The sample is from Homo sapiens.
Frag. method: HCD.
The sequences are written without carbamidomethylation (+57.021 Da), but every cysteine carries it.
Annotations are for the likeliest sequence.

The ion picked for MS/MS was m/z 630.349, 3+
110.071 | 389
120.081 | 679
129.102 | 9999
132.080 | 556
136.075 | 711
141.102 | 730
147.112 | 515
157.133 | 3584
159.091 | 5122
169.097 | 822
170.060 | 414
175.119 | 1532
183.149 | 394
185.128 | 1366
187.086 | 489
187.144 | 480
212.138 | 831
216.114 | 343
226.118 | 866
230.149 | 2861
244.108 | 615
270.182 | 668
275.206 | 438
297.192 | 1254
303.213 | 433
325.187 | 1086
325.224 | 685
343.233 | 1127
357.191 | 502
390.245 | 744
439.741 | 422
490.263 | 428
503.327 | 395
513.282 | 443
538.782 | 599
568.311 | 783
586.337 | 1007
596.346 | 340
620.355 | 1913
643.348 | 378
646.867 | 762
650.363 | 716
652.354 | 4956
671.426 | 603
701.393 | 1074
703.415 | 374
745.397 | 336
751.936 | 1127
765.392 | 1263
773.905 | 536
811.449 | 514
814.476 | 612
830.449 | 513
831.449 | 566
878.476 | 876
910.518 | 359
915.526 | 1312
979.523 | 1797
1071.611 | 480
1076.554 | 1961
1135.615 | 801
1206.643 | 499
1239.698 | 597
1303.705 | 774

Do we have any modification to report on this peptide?
Yes, modified as follows: oxidation on M13.

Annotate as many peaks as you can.
immonium W (159.091), y12^2+ (652.354), b2 (230.149), y12-CH4SO^2+ (620.355), y8 (979.523), y1 (175.119), y8-CH4SO (915.526), y6 (765.392), b3 (343.233), int PAGV (325.187), y6-CH4SO (701.393), b5 (586.337), y7 (878.476), int PAG (226.118), b2-H2O (212.138), int PA (169.097), y10 (1135.615), y10^2+ (568.311), y12 (1303.705), y3 (390.245), int PA-CO (141.102), y5 (650.363), b3-H2O (325.224), int GW (244.108), y7-CH4SO (814.476), y12-CH4SO (1239.698), y14^2+ (773.905), b8 (811.449), y15^2+ (830.449), int LGW (357.191), y11 (1206.643), y10-CH4SO (1071.611), y2 (303.213), y8^2+ (490.263), y7^2+ (439.741), y4 (503.327), y12-H2O^2+ (643.348), b9 (910.518), int GW-CO (216.114), y13^2+ (745.397)

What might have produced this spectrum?
TKLGWPAGVTLDM[+15.9949]ISKR
Confidence: confident, 99%

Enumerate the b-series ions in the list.
b2, b3, b5, b8 and b9.

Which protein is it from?
Low-density lipoprotein receptor-related protein 2 (LRP2, P98164), residues 554 to 570.

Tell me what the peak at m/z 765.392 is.
m/z 765.392 is assigned as y6, that is, the last 6 residues (DMISKR), charge 1+.

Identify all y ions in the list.
y1, y2, y3, y4, y5, y6, y7, y8, y10, y11, y12, y13, y14 and y15.